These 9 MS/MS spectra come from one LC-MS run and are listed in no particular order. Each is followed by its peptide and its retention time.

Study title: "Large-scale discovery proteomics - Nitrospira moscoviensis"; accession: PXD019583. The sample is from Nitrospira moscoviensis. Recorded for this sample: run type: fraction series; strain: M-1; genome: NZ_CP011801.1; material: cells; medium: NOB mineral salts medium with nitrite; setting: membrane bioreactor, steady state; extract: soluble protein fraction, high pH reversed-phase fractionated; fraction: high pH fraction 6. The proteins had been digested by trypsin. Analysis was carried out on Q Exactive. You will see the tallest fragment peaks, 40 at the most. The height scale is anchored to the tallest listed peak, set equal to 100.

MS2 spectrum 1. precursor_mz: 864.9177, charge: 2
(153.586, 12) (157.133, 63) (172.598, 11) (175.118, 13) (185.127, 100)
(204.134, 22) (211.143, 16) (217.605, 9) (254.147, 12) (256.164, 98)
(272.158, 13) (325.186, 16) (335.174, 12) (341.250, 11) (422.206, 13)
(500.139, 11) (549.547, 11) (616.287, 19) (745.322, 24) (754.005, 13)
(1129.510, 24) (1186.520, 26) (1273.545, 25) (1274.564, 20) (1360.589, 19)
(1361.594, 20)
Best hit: ALALSSGPTWEGHSMGK
Match probability: 0.99
Labelled peaks:
b2 185.127
b3 256.164
a2 157.133
y11 1186.520
y12 1273.545
y7 745.322
y10 1129.510
y2 204.134
y13 M+1 1361.594
y6 616.287
y13 1360.589
internal ALS 272.158
y4 422.206
y3 335.174
internal ALS-H2O 254.147
tR = 50.6 min

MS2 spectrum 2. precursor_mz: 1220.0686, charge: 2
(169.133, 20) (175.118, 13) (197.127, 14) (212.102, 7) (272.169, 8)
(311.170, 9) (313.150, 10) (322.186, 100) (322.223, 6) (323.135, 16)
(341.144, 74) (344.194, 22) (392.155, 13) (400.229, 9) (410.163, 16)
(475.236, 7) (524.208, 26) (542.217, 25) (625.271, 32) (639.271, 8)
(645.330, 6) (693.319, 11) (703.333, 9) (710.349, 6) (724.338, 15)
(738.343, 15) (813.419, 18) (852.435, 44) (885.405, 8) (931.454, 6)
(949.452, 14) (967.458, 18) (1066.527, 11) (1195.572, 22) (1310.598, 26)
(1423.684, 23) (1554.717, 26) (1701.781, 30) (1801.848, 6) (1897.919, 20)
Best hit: (-17.03)-QAGTSNPVFMLDEVDKVGMDFR
Match probability: 0.99
Labelled peaks:
y2 322.186
b4 341.144
y7 852.435
y5 625.271
y14 1701.781
y11 1310.598
b6-H2O 524.208
y13 1554.717
b6 542.217
y12 1423.684
y10 1195.572
internal PVF 344.194
y16 1897.919
internal PV-CO 169.133
y8 967.458
b4-H2O 323.135
b5-H2O 410.163
b8 738.343
y6 724.338
internal PV 197.127
y16 2+ 949.452
y1 175.118
y9 1066.527
a4 313.150
internal NPV 311.170
y12-H2O 2+ 703.333
b7 639.271
b9 885.405
a3 212.102
internal PVFM 475.236
tR = 102.7 min

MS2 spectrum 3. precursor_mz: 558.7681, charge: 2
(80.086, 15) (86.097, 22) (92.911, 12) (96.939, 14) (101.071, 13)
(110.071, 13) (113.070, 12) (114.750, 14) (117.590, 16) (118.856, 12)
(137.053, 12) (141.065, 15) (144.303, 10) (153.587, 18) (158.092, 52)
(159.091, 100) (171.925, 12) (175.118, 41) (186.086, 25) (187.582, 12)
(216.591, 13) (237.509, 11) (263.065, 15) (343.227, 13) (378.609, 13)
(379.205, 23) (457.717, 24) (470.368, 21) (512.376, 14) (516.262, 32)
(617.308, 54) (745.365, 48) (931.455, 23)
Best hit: NAWQTHFGR
Match probability: 0.99
Labelled peaks:
imm W 159.091
y5 617.308
a2 158.092
y6 745.365
y1 175.118
y4 516.262
b2 186.086
y7-NH3 2+ 457.717
y3 379.205
y7 931.455
imm H 110.071
imm Q 101.071
tR = 30.4 min

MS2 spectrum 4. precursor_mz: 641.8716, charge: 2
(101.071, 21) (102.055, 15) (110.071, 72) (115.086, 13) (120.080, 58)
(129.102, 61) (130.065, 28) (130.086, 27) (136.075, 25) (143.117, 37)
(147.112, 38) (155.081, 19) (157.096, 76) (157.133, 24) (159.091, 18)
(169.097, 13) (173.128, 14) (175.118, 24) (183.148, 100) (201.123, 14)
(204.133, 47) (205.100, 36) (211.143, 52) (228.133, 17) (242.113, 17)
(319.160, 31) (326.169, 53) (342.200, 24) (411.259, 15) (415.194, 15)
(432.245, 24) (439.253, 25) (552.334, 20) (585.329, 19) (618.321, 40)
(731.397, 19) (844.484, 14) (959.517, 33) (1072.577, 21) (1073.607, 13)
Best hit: IPLDLIWLDGK
Match probability: 0.99
Labelled peaks:
a2 183.148
y1-H2O 129.102
internal PLD 326.169
b2 211.143
y2 204.133
y5 618.321
y1 147.112
y8 959.517
y3 319.160
y1-NH3 130.086
b4 439.253
internal LDL 342.200
y4 432.245
b5 552.334
y6 731.397
y10 2+ 585.329
imm W 159.091
internal WLD 415.194
a4 411.259
y7 844.484
tR = 95.2 min

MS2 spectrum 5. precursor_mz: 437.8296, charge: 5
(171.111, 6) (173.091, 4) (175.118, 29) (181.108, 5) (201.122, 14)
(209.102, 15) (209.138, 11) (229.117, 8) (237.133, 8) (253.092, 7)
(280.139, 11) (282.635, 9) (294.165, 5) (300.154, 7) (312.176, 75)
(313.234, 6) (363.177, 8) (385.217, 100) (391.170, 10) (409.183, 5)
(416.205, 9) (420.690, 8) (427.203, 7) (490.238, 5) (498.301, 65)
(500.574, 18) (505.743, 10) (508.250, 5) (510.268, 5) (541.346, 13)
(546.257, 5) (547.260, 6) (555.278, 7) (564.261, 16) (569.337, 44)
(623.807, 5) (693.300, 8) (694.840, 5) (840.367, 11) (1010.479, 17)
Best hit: RLDLAVEAAHVGIFEHDHR
Match probability: 0.99
Labelled peaks:
b3 385.217
y2 312.176
b4 498.301
b5 569.337
y1 175.118
y8 1010.479
y4 564.261
internal AH 209.102
internal LD-CO 201.122
a5 541.346
internal AAH 280.139
internal HV-CO 209.138
y6 840.367
y8 2+ 505.743
y10 3+ 416.205
y4 2+ 282.635
y5 693.300
y6 2+ 420.690
internal LD 229.117
internal HV 237.133
internal HD 253.092
internal DLA 300.154
y3 427.203
y9 2+ 555.278
internal AV 171.111
internal EAAH 409.183
y10 2+ 623.807
y12 2+ 694.840
internal AH-CO 181.108
y2-H2O 294.165
y4-H2O 546.257
tR = 56.5 min

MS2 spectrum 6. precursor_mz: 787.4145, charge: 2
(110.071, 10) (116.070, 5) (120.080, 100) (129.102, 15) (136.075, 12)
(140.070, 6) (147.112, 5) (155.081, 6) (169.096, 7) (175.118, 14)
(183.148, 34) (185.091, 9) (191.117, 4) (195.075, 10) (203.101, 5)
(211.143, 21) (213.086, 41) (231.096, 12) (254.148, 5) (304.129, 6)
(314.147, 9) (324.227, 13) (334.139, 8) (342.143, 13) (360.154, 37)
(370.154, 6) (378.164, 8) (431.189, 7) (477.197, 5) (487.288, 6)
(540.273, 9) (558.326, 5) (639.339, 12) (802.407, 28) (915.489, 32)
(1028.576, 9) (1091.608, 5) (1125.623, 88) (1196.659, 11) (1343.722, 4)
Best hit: ETFAPILYVTTYR
Match probability: 0.99
Labelled peaks:
imm F 120.080
y9 1125.623
b2-H2O 213.086
b3-H2O 360.154
internal PI-CO 183.148
y7 915.489
y6 802.407
internal PI 211.143
y1 175.118
internal PIL 324.227
imm Y 136.075
y5 639.339
b2 231.096
y10 1196.659
y4 540.273
y8 1028.576
b3 378.164
b4-H2O 431.189
internal AP 169.096
internal PILY 487.288
a2 203.101
y11 1343.722
tR = 87.0 min

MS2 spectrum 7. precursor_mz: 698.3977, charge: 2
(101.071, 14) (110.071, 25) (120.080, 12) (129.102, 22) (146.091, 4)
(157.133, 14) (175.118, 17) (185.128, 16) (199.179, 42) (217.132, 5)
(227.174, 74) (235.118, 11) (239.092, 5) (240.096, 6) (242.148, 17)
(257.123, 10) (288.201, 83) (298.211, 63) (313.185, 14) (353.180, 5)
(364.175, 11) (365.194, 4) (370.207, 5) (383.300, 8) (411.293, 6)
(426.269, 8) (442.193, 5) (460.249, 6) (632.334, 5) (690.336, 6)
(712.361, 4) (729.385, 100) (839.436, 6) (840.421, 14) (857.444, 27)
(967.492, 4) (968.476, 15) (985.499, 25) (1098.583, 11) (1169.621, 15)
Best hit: LLALQQPTAGDLR
Match probability: 0.99
Labelled peaks:
y7 729.385
y2 288.201
b2 227.174
b3 298.211
a2 199.179
y8 857.444
y9 985.499
y1 175.118
internal LQ 242.148
internal LA 185.128
y11 1169.621
y9-NH3 968.476
y8-NH3 840.421
internal LA-CO 157.133
internal ALQ 313.185
imm Q 101.071
y10 1098.583
internal QQ 257.123
internal LALQ 426.269
a4 383.300
y8-H2O 839.436
b4 411.293
y4 460.249
internal LQQ 370.207
y6 632.334
internal PTAGD 442.193
y9-H2O 967.492
y7 2+ 365.194
y7-NH3 712.361
tR = 57.3 min

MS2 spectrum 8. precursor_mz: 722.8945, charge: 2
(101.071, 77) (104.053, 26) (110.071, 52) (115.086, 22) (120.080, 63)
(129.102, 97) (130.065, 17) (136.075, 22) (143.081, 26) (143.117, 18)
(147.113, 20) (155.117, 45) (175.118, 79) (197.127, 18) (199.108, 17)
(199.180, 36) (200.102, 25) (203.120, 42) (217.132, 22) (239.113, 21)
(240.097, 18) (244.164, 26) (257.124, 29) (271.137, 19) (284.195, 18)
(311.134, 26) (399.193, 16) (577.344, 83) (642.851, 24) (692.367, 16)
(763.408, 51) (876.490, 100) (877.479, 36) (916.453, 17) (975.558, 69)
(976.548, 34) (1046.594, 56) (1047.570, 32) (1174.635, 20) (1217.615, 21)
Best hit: AAQQAVIADFLAAR
Match probability: 0.99
Labelled peaks:
y8 876.490
y5 577.344
y1 175.118
imm Q 101.071
y9 975.558
imm F 120.080
y10 1046.594
y7 763.408
internal QQ 257.124
b2 143.081
internal AQ 200.102
y12-H2O 2+ 642.851
a2 115.086
b3 271.137
internal AVI 284.195
b4 399.193
y6 692.367
tR = 78.0 min

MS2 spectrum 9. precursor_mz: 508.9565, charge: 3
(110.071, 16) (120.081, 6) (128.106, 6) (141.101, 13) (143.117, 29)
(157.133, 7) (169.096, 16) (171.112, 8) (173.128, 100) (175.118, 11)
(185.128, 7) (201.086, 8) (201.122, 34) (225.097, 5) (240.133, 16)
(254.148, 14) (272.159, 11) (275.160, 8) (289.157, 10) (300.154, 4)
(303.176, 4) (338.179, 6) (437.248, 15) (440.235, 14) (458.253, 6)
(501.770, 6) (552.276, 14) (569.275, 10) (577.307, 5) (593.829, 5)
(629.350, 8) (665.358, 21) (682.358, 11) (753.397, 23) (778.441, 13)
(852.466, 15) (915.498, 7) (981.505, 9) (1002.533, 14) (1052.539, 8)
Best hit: AVPAAISHLIDVYR
Match probability: 0.90
Labelled peaks:
a2 143.117
y5 665.358
imm H 110.071
internal PAA 240.133
y3 437.248
y8 1002.533
y4 552.276
y6 778.441
y1 175.118
b2 171.112
y11 2+ 629.350
y7 915.498
y7 2+ 458.253
y8 2+ 501.770
y2 338.179
y10 2+ 593.829
internal PAAISH 577.307
Another precursor seems to contribute: SIASLAEVALEHAGR, charge 3, m/z 508.61; its peaks: b2 201.122, b3 272.159, y3 303.176, y4 440.235, y5 569.275, y6 682.358, y7 753.397, y8 852.466, y9 981.505, y10 1052.539
tR = 76.6 min